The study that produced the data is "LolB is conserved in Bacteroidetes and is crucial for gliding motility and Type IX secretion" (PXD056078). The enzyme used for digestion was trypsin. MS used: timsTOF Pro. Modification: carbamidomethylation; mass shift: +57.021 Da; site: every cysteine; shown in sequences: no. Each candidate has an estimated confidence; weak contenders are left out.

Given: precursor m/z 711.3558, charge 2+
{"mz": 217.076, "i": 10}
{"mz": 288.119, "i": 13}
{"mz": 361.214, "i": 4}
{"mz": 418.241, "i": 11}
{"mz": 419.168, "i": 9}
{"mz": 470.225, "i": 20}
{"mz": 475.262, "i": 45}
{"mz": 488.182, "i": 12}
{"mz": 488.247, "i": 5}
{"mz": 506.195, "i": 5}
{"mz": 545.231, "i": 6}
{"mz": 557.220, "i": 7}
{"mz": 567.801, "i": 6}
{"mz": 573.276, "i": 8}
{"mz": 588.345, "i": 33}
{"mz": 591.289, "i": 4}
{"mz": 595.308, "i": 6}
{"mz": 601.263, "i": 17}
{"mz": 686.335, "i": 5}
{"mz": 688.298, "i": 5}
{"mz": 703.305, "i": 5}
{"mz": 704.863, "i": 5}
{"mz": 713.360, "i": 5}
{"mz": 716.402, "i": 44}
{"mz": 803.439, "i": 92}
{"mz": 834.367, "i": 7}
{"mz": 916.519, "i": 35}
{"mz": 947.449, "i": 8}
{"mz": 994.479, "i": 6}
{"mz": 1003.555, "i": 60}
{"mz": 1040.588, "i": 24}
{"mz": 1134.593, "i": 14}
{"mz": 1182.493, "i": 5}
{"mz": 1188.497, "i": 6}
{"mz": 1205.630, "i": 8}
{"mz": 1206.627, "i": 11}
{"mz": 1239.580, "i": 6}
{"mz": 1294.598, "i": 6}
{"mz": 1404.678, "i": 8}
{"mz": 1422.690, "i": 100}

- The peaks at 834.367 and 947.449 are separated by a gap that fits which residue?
  Between the peaks lies a gap of 113.082, matching leucine or isoleucine (L/I), for which the residue mass is 113.084.

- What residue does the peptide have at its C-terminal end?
  Arginine [R].

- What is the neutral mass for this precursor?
  1420.697 Da, found by subtracting 1.00728 from the m/z and multiplying the difference by 2.

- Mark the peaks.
  418.241	y4
475.262	y5 +G
588.345	y6 +I
716.402	y7 +Q
803.439	y8 +S
916.519	y9 +L
1003.555	y10 +S
1134.593	y11 +M
567.801	y11++
1205.630	y12 +A
288.119	b3 +TDA
506.195	b5 +MS
834.367	b8 +LSQ
947.449	b9 +I
488.182	b5-H2O
601.263	b6-H2O
688.298	b7-H2O
1206.627	y12 isotope

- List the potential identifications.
  TDAMSLSQIGGSVR
Confidence in the match: 99%

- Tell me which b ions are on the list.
  b3, b5, b8 and b9.

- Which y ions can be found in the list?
  y4, y5, y6, y7, y8, y9, y10, y11 and y12.

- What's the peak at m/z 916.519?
  Peak m/z 916.519 -> y9: the last 9 residues (LSQIGGSVR), charge 1+.

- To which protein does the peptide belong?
  Dihydrolipoamide acetyltransferase component of pyruvate dehydrogenase complex (SAMN05444388_101382, A0A1M5GET9), residues 429 to 442.